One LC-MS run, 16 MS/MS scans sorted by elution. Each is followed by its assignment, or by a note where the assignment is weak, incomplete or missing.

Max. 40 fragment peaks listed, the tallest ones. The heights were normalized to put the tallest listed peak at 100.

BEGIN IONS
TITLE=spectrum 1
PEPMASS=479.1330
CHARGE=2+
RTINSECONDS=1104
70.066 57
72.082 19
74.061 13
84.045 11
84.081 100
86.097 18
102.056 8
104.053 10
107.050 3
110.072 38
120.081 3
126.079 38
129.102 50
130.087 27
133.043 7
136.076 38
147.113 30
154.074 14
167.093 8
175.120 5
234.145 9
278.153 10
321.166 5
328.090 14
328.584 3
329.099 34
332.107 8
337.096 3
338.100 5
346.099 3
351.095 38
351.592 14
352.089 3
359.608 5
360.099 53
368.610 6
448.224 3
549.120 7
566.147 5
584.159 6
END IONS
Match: no reliable match

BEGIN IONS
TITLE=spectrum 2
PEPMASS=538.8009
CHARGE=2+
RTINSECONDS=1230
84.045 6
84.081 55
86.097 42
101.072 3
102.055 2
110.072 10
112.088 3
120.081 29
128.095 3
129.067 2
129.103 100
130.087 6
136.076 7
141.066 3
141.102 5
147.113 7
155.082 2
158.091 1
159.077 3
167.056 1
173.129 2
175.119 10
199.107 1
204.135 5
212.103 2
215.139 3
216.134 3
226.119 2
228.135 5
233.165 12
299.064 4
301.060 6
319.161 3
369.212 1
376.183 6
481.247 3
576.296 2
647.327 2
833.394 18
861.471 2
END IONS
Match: no confident match

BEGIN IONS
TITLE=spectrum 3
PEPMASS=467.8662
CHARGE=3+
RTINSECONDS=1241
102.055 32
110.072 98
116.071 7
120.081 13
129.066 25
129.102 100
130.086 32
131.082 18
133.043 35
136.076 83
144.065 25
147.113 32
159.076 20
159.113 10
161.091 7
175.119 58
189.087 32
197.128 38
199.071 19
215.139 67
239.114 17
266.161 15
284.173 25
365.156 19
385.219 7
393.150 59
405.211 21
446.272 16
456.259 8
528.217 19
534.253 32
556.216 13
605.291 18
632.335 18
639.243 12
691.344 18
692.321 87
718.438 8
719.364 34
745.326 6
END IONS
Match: no confident match

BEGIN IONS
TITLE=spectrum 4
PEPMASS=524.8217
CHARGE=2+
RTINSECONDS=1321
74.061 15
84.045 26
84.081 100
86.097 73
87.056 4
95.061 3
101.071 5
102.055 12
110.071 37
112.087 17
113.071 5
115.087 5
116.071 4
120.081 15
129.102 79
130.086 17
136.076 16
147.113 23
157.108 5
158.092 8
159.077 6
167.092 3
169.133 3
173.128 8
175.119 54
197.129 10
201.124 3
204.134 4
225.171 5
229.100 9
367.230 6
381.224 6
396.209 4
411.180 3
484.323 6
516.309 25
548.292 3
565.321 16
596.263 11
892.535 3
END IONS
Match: RLSAHPVIR
Confidence: moderate
Assigned peaks: 86.097 = immonium L/I, 110.071 = immonium H, 112.087 = immonium R-NH3, 157.108 = y1-H2O, 158.092 = y1-NH3, 175.119 = y1, 381.224 = b7^2, 484.323 = y4, 516.309 = precursor-NH3^2, 548.292 = b5-NH3, 565.321 = b5, 892.535 = y8

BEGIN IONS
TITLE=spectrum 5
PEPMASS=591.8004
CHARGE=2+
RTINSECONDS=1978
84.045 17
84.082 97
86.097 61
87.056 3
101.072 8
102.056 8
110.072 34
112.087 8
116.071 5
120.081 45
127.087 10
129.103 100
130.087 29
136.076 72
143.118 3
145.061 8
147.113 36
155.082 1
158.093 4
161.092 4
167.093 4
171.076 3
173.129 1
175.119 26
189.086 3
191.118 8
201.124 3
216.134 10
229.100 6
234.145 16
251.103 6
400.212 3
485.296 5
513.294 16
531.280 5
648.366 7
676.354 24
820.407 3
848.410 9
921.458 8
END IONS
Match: no reliable match

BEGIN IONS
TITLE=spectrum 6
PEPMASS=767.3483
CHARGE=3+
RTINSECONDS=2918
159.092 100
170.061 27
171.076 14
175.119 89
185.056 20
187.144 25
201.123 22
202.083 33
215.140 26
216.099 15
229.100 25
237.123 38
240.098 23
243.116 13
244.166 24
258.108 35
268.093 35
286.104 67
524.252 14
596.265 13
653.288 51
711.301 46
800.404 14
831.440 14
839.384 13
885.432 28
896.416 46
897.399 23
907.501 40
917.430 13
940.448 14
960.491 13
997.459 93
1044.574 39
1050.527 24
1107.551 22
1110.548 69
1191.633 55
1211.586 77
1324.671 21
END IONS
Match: unidentified

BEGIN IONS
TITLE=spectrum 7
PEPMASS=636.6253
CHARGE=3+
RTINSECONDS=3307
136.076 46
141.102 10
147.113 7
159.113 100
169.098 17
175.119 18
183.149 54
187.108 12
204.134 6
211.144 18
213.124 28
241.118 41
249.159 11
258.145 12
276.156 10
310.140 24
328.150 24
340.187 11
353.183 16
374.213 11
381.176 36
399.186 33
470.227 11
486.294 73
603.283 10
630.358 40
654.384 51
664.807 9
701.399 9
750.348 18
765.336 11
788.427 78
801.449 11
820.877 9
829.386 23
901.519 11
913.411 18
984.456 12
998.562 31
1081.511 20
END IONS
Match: SVAC[Carbamidomethyl]C[Carbamidomethyl]NSMISC[Carbamidomethyl]LAIHGK
Confidence: low
Assigned peaks: 147.113 = y1, 159.113 = a2, 169.098 = b2-H2O, 187.108 = b2, 204.134 = y2, 258.145 = b3
Probable co-eluting peptide: IKDAVVTVPAYFNDAQR (3+), giving 175.119 = y1, 374.213 = y3, 603.283 = y5, 913.411 = y7, 984.456 = y8, 1081.511 = y9

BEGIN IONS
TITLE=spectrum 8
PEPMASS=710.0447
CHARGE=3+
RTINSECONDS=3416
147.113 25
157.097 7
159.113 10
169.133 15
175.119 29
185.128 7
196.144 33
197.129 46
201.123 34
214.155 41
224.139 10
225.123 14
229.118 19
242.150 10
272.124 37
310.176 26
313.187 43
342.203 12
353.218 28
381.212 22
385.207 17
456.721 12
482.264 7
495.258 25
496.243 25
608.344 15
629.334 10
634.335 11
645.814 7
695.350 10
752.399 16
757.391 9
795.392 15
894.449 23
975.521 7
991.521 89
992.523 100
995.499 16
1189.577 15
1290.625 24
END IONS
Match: QLGVDILVTGHTHQFTAYK
Confidence: very high
Mods: none | Explained intensity: 60% | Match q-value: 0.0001 | Order taken from the database: Q1-L2, G3-L7, G10-H11
Assigned peaks: 147.113 = y1, 157.097 = GV internal, 201.123 = VT internal, 214.155 = a2, 224.139 = b2-H2O, 225.123 = b2-NH3, 229.118 = DI internal, 242.150 = b2, 272.124 = GVD internal, 310.176 = y2, 342.203 = DIL internal, 381.212 = y3, 385.207 = LGVD internal, 482.264 = y4, 495.258 = b5-H2O, 496.243 = b5-NH3, 608.344 = b6-H2O, 629.334 = y5, 645.814 = y11^2, 695.350 = y12^2, 757.391 = y6, 894.449 = y7, 991.521 = b18^2, 995.499 = y8, 1189.577 = y10, 1290.625 = y11

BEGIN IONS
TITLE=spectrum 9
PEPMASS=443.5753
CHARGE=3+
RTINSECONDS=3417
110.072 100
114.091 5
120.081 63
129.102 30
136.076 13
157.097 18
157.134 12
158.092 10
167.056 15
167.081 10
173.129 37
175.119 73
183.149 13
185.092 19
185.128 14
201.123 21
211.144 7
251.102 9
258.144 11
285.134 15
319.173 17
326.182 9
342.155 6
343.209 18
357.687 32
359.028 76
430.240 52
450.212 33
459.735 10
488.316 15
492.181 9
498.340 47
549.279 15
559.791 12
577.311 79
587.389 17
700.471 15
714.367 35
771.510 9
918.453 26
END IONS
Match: LPSLGFHFSPAR
Confidence: very high
Mods: none | Explained intensity: 66% | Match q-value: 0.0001 | Order taken from the database: L1-P2, S3-L4, G5-F6, P10-A11
Assigned peaks: 110.072 = immonium H, 120.081 = immonium F, 157.097 = PS-CO internal, 158.092 = y1-NH3, 167.081 = PS-H2O internal, 173.129 = SL-CO internal, 175.119 = y1, 183.149 = a2, 185.092 = PS internal, 201.123 = SL internal, 211.144 = b2, 258.144 = SLG internal, 285.134 = FH internal, 326.182 = y3-NH3, 342.155 = GFH internal, 343.209 = y3, 357.687 = y6^2, 430.240 = y4, 459.735 = y8^2, 559.791 = y10^2, 577.311 = y5, 714.367 = y6, 918.453 = y8

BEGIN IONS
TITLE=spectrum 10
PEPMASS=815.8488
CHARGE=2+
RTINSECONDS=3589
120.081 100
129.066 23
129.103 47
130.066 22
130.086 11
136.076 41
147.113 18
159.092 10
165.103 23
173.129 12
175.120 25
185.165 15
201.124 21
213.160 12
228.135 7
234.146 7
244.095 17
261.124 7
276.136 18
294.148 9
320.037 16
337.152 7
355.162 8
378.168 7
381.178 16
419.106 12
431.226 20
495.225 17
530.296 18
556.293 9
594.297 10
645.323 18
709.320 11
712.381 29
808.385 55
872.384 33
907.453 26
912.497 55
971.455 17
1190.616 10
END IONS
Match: not identified

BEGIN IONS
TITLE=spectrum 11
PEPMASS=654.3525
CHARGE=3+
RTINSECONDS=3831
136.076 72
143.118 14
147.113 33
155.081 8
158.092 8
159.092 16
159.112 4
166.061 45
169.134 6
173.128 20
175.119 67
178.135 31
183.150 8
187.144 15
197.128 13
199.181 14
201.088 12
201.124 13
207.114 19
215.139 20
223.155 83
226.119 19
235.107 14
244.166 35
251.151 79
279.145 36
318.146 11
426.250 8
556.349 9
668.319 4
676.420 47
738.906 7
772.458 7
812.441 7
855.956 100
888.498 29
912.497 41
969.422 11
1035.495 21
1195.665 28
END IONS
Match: HLSFTYPARPDIQIFR
Confidence: high
Mods: none | Explained intensity: 61% | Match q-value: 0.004 | Order taken from the database: T5-R9, P10-D11, I12-F15
Assigned peaks: 136.076 = immonium Y, 158.092 = y1-NH3, 173.128 = LS-CO internal, 175.119 = y1, 201.124 = LS internal, 207.114 = SF-CO internal, 223.155 = a2, 235.107 = SF internal, 251.151 = b2, 676.420 = y5, 738.906 = y12^2, 812.441 = y13^2, 855.956 = y14^2, 888.498 = y7, 912.497 = y15^2, 1195.665 = y10-NH3

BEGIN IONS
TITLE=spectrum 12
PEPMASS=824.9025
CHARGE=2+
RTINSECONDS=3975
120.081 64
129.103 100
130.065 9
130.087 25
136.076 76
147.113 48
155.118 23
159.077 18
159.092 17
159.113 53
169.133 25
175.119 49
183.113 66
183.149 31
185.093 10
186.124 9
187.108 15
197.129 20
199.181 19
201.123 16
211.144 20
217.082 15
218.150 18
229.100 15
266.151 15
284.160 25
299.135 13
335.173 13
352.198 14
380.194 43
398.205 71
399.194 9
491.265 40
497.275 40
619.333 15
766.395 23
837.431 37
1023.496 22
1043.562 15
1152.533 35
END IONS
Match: unidentified

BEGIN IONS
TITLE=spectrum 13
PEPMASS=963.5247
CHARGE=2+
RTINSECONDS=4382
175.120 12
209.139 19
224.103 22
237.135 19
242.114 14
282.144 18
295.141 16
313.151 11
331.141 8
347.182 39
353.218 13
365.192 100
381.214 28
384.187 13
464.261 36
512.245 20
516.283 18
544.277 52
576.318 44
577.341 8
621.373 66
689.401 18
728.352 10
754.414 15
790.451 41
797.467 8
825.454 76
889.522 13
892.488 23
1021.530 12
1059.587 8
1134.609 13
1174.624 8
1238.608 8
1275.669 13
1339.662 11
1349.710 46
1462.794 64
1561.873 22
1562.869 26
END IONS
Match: NLHVLSQLEGVDLGIYR
Confidence: very high
Mods: none | Explained intensity: 50% | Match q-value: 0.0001 | Order taken from the database: N1-H3, S6-Q7, G10-D12, L13-Y16
Assigned peaks: 175.120 = y1, 209.139 = HV-CO internal, 237.135 = HV internal, 347.182 = b3-H2O, 365.192 = b3, 464.261 = b4, 577.341 = b5, 621.373 = y5, 892.488 = y8, 1021.530 = y9, 1134.609 = y10, 1349.710 = y12, 1462.794 = y13, 1561.873 = y14, 1562.869 = y14 isotope

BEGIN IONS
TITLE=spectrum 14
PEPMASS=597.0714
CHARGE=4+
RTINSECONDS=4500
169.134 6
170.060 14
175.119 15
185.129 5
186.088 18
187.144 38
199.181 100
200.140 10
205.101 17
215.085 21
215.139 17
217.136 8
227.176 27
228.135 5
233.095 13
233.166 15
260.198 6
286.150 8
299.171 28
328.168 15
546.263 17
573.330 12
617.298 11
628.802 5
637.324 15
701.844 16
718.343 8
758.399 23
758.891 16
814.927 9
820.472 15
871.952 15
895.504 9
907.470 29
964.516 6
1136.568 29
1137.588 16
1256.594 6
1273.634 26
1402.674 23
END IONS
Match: LIMTLANLIEHSNDRQEFLK
Confidence: high
Mods: none | Explained intensity: 71% | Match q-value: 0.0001 | Order taken from the database: M3-L5, S12-D14, R15-F18, L19-K20
Assigned peaks: 185.129 = LA internal, 186.088 = AN internal, 187.144 = TL-CO internal, 199.181 = a2, 200.140 = NL-CO internal, 205.101 = MT-CO internal, 215.085 = MT-H2O internal, 215.139 = TL internal, 227.176 = b2, 228.135 = NL internal, 233.095 = MT internal, 260.198 = y2, 299.171 = LAN internal, 628.802 = y10-NH3^2, 637.324 = y10^2, 701.844 = y11^2, 814.927 = y13^2, 820.472 = y6, 871.952 = y14^2, 907.470 = y15^2, 1136.568 = y9, 1256.594 = y10-NH3, 1273.634 = y10, 1402.674 = y11

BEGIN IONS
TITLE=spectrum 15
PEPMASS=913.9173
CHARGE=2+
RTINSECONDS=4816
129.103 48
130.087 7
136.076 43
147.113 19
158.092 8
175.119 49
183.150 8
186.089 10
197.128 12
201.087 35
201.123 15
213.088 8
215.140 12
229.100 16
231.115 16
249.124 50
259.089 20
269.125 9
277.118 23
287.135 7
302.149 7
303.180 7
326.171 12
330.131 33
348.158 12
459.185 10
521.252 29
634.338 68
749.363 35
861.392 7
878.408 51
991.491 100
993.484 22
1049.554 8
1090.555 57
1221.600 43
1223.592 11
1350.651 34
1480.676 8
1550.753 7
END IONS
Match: EFAEEMVLEDISMQR
Confidence: very high
Mods: none | Explained intensity: 70% | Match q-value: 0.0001 | Order taken from the database: E1-F2, S12-M13
Assigned peaks: 158.092 = y1-NH3, 175.119 = y1, 201.087 = AE internal, 201.123 = IS internal, 231.115 = MV internal, 249.124 = a2, 277.118 = b2, 303.180 = y2, 330.131 = AEE internal, 348.158 = b3, 459.185 = b4-H2O, 521.252 = y4, 634.338 = y5, 749.363 = y6, 861.392 = y7-NH3, 878.408 = y7, 991.491 = y8, 1090.555 = y9, 1221.600 = y10, 1350.651 = y11

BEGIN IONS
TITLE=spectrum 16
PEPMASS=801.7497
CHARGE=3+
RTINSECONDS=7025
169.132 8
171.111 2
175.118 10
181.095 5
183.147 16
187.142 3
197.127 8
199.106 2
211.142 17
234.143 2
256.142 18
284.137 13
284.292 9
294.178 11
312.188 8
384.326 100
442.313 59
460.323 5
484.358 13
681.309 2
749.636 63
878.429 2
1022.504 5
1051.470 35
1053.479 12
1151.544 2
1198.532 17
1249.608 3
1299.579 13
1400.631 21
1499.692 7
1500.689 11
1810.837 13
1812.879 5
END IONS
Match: not identified

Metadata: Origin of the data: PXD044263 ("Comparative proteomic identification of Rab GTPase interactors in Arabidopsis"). Sample source (organism): Arabidopsis thaliana. Sample details: strain: Col-0; material: roots; treatment: naphthyl acetic acid; dose: 5 µM; time: 3 days after treatment (17 days growth); medium: 0.3x Murashige and Skoog, 1% sucrose, liquid; extract: anti-GFP co-immunoprecipitation of crosslinked microsomes. Protein digestion was performed with trypsin. Acquisition was done on Q Exactive.